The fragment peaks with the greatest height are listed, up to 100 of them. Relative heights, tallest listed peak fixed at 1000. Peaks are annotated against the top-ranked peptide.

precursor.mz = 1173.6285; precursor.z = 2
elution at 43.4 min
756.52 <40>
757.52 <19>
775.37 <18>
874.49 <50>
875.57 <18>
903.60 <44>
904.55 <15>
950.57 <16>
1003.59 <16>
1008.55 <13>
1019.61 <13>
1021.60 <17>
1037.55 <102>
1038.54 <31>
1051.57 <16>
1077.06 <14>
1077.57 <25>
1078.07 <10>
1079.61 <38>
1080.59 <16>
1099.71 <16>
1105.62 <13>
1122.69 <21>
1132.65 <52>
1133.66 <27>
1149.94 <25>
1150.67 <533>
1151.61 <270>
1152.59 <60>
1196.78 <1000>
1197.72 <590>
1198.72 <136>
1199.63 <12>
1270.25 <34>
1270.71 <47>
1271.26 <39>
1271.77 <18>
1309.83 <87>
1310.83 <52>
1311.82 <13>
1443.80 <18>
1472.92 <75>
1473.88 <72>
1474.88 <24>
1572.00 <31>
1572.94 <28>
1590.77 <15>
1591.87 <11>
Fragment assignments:
y7	756.52
y8 +F	903.60
y10 +PV	1099.71
y11 +P	1196.78
y12 +L	1309.83
y13 +Y	1472.92
y14 +V	1572.00
b9	874.49
b10 +Y	1037.55
b11 +L	1150.67
b14 +PPV	1443.80
b11-H2O	1132.65
a11	1122.69
b9 13C	875.57
y8 13C	904.55
b10 13C	1038.54
b11 13C	1151.61
y11 13C	1197.72
y12 13C	1310.83
y13 13C	1473.88
Sequence: AAAEGFDIVYLPPVFPIGVTNR
Probability correct: 90%
Close rivals: none found
Formula: C111H168N26O30 | Monoisotopic mass: 2345.2420 Da | Share of listed intensity explained: 81% | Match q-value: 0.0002 | From protein: Alpha-1,4-glucan:maltose-1-phosphate maltosyltransferase (glgE, Q8G784) | Species: Bifidobacterium longum | Neutral mass: 2345.242 Da | Order taken from the database: A1-I8, P13-V14, P16-R22

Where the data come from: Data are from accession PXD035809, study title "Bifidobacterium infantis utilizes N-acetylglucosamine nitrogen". The study's record names Bifidobacterium longum subsp. infantis and Bifidobacterium longum subsp. infantis ATCC 15697 = JCM 1222 = DSM 20088. Peptides were produced with trypsin as the protease. These spectra were measured on Orbitrap Fusion. Fragment m/z values are accurate only to about 0.5.